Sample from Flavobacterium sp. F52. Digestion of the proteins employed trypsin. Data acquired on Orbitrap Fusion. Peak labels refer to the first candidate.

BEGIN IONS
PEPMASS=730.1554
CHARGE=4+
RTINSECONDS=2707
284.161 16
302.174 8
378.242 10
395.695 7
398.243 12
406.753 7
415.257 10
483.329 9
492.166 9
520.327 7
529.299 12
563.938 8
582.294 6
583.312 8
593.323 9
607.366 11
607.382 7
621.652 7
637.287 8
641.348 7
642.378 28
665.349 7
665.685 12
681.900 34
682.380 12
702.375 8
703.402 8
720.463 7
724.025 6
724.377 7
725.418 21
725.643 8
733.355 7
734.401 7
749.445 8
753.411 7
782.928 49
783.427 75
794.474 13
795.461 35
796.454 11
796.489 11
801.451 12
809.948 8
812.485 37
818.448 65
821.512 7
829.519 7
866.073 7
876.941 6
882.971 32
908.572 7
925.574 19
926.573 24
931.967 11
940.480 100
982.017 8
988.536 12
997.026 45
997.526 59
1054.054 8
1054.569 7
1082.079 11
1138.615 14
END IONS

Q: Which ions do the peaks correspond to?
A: [(829.52, "y7"), (681.90, "y12++"), (725.42, "y13++"), (782.93, "y14++"), (818.45, "y15++"), (882.97, "y16++"), (940.48, "y17++"), (997.03, "y18++"), (1082.08, "y20++"), (1138.62, "y21++"), (302.17, "b3"), (415.26, "b4"), (529.30, "b5"), (642.38, "b6"), (812.49, "b8"), (925.57, "b9"), (406.75, "y7-NH3++"), (809.95, "y15-NH3++"), (931.97, "y17-NH3++"), (284.16, "b3-H2O"), (794.47, "b8-H2O"), (795.46, "b8-NH3"), (725.64, "p-H2O++++"), (783.43, "y14++ isotope"), (997.53, "y18++ isotope")]

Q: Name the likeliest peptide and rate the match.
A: STLLNILGILDEADSGSYILDKTPIKK (secure)

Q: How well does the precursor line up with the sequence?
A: That is an error of -4.6 ppm, since the calculated m/z is 730.1588.

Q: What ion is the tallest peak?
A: Peak m/z 940.480 -> y17++: the last 17 residues (DEADSGSYILDKTPIKK), charge 2+.

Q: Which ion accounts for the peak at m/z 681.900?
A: Peak m/z 681.900 -> y12++: the last 12 residues (GSYILDKTPIKK), charge 2+.

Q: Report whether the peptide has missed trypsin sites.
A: 2 found, after K22 and K26.